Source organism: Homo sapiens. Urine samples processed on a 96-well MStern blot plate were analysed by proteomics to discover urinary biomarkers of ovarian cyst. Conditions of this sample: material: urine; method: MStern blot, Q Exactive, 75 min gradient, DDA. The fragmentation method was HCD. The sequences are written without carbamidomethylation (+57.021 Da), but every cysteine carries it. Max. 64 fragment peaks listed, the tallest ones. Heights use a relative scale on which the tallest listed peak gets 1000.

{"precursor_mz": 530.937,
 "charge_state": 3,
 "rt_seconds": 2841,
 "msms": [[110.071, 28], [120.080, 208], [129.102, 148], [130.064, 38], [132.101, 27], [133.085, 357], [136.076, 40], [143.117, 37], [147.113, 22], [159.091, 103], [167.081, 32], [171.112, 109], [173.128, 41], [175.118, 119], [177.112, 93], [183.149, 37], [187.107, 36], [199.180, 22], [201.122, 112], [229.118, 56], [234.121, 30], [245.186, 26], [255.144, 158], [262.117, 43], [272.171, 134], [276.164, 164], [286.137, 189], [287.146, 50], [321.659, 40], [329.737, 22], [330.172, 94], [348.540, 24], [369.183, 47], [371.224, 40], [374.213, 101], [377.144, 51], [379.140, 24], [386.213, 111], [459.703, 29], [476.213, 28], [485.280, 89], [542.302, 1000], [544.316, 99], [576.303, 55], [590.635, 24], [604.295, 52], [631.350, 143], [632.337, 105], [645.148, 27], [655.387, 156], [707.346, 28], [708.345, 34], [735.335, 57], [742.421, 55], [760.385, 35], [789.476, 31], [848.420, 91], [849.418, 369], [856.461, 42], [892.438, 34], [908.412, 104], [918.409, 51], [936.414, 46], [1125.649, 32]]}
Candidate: FRNWMNSLGVNPR (0.99)
PTMs: none; Elemental formula: C70H107N23O18S; Calculated monoisotopic mass: 1589.7885 Da; Bond coverage: 9 of 12; Source protein: Plastin-2 (LCP1, P13796); Taxon: Homo sapiens; Neutral mass: 1589.789 Da; Residues the ladder does not order: F1-W4
Peak identities: 120.080 immonium F; 143.117 LG-CO internal; 159.091 immonium W; 171.112 LG internal; 173.128 SL-CO internal; 175.118 y_1; 201.122 SL internal; 255.144 y_2-NH3; 272.171 y_2; 287.146 b_2-NH3; 369.183 y_3-NH3; 386.213 y_3; 459.703 b_7-H2O 2+; 485.280 y_4; 542.302 y_5; 576.303 a_4; 604.295 b_4; 655.387 y_6; 707.346 a_5; 735.335 b_5; 742.421 y_7; 856.461 y_8; 908.412 a_7; 918.409 b_7-H2O; 936.414 b_7